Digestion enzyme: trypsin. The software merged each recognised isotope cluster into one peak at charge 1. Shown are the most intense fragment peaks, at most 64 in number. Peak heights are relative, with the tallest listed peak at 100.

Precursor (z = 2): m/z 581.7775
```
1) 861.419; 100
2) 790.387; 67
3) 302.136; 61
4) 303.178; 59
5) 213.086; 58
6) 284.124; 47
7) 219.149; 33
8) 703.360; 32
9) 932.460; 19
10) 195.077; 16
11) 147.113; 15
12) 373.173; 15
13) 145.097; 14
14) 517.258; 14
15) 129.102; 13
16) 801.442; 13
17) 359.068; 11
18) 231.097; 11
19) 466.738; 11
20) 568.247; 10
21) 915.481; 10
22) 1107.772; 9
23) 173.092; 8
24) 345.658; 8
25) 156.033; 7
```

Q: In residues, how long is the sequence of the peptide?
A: A total of 11 residues.

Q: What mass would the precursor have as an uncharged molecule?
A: 1161.540 Da; that is (m/z − 1.00728) times 2.

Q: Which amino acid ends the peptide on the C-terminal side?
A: Lysine [K].

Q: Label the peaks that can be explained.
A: 147.113 y1 +K | 703.360 y6 | 790.387 y7 +S | 861.419 y8 +A | 932.460 y9 +A | 466.738 y9^2 | 517.258 y10^2 +T | 231.097 b2 +[Acetyl]-ST | 302.136 b3 +A | 373.173 b4 +A | 129.102 y1-H2O | 213.086 b2-H2O | 284.124 b3-H2O | 145.097 int TA-CO | 173.092 int TA

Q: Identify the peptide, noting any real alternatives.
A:
* [Acetyl]-STAASGTHNFK [firm]

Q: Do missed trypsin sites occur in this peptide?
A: No.

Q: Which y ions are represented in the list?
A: y1, y6, y7, y8, y9 and y10.